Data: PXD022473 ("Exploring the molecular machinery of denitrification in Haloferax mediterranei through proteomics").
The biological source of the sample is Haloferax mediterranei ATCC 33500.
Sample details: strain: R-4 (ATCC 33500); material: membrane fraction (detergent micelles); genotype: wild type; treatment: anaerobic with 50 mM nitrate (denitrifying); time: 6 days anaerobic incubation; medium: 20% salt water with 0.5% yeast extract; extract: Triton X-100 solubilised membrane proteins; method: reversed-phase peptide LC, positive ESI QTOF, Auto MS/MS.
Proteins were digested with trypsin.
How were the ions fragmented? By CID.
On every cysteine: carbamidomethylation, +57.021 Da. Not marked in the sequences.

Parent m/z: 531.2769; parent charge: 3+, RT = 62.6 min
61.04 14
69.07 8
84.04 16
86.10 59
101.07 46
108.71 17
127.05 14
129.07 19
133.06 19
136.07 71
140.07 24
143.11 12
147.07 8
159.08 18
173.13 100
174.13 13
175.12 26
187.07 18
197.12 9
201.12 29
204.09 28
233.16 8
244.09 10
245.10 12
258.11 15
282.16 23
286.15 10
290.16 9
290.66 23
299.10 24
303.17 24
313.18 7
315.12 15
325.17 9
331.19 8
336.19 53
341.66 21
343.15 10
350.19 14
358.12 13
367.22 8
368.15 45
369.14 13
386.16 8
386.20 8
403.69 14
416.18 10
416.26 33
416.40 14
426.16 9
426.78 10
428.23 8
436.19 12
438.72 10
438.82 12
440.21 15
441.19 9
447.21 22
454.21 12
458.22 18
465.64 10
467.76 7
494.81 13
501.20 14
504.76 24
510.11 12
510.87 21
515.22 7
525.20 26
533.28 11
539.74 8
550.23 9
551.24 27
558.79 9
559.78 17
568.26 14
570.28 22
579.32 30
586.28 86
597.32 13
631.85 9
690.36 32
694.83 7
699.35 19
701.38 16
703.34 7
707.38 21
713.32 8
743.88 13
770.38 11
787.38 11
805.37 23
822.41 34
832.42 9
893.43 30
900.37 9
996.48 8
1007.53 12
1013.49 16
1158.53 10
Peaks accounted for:
y1 +R: 175.12
y2 +Q: 303.17
y3 +I: 416.26
y4 +Y: 579.32
y4++: 290.16
y5 +Q: 707.38
y6 +D: 822.41
y7 +A: 893.43
b2 +SI: 201.12
b4 +EQ: 458.22
b5 +Q: 586.28
b6 +I: 699.35
b9 +ADQ: 1013.49
y2-NH3: 286.15
y5-NH3: 690.36
y6-NH3: 805.37
y9-H2O++: 558.79
y12-H2O++: 743.88
b4-H2O: 440.21
b4-NH3: 441.19
b9-NH3: 996.48
b10-H2O: 1158.53
a2: 173.13
int(EQQ-H2O): 368.15
int(EQQ): 386.16
Imm-E-H2O: 84.04
Imm-L/I: 86.10
Imm-Q: 101.07
Imm-Y: 136.07
Proposed peptides:
1. SIEQQIADQYIQR: 90%
Elemental formula: C68H110N20O24
Theoretical neutral mass: 1590.8002 Da
Mass error: +5.4 ppm
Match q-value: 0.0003
Species: Haloferax mediterranei
Precursor neutral mass: 1590.809 Da
Residues whose order the peaks leave open: S1-I2, E3-Q4